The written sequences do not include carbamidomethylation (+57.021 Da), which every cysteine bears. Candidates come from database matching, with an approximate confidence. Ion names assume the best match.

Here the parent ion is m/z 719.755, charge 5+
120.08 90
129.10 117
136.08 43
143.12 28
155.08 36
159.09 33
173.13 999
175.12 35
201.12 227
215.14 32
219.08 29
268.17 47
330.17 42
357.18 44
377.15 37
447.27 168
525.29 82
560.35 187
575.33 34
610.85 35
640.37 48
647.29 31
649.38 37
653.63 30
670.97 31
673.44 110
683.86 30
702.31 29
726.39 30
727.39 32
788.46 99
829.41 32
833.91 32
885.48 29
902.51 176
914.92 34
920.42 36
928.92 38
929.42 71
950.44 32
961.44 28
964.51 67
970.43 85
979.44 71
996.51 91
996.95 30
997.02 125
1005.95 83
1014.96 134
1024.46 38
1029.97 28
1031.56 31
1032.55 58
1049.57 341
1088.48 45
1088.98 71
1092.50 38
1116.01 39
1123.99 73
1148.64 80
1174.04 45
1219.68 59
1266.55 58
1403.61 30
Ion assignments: y4 447.27; y5 +L 560.35; y6 +I 673.44; y7 +D 788.46; y8 +N 902.51; y9 +F 1049.57; y9(2+) 525.29; y10 +V 1148.64; y11 +A 1219.68; y12(2+) +M[Oxidation] 683.86; y19(2+) 996.51; b2 +SL 201.12; b3 +E 330.17; y1-H2O 129.10; y8-NH3 885.48; y9-H2O 1031.56; y9-NH3 1032.55; y19-CH4SO(2+) 964.51; a2 173.13; PG internal 155.08; AM[Oxidation] internal 219.08; PGL internal 268.17; GLAD internal 357.18; FND internal 377.15; Imm-F 120.08; Imm-W 159.09; y19(2+) iso1 997.02
Ranking:
* SLEANNGHDGTWIAHPGLADTAM[Oxidation]AVFNDILGSRK (probable)
Mods: oxidation on M23; Monoisotopic mass: 3593.7321 Da; Share of listed intensity explained: 68%; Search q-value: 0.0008; Species: Escherichia coli; Precursor neutral mass: 3593.739 Da; Stretches of unproven order: S1-L2, A4-H15, P16-A22, G31-K34

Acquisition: The specimen is from Escherichia coli. Sample conditions: run type: fraction series; strain: K12; material: cells; treatment: photo-leucine labelling and in-cell UV crosslinking; dose: 0.75 mM photo-leucine; time: 22 h growth; medium: M9 minimal medium with 0.2% glucose; extract: membrane fraction, crosslinked peptides enriched by SCX and SEC; fraction: SCX20_SEC6. Proteins were cut into peptides with trypsin. The measurements were made on Orbitrap Fusion Lumos.